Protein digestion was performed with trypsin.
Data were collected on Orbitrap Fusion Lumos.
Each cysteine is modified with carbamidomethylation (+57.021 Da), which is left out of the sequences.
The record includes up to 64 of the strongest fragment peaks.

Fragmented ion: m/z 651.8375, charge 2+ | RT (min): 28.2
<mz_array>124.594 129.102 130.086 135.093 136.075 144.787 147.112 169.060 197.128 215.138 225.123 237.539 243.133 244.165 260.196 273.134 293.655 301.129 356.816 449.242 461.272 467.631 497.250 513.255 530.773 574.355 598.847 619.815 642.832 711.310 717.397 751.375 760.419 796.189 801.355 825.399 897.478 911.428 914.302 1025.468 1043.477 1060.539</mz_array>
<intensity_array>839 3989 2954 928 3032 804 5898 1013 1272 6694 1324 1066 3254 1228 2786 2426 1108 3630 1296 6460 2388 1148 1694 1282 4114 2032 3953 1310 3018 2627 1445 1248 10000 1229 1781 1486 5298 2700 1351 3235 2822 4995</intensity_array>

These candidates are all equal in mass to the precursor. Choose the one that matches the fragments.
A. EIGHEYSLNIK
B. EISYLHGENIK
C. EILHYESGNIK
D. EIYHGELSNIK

The answer is EIYHGELSNIK, option D.

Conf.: 0.99
Fragment assignments: 129.102 [y1-H2O] | 130.086 [y1-NH3] | 136.075 [Imm-Y] | 147.112 [y1] | 215.138 [a2] | 225.123 [b2-H2O] | 243.133 [b2] | 260.196 [y2] | 273.134 [int(YH-CO)] | 301.129 [int(YH)] | 449.242 [y8²⁺] | 461.272 [y4] | 530.773 [y9²⁺] | 574.355 [y5] | 642.832 [p-H2O²⁺] | 711.310 [b6-H2O] | 760.419 [y7] | 897.478 [y8] | 911.428 [b8-H2O] | 1025.468 [b9-H2O] | 1043.477 [b9] | 1060.539 [y9]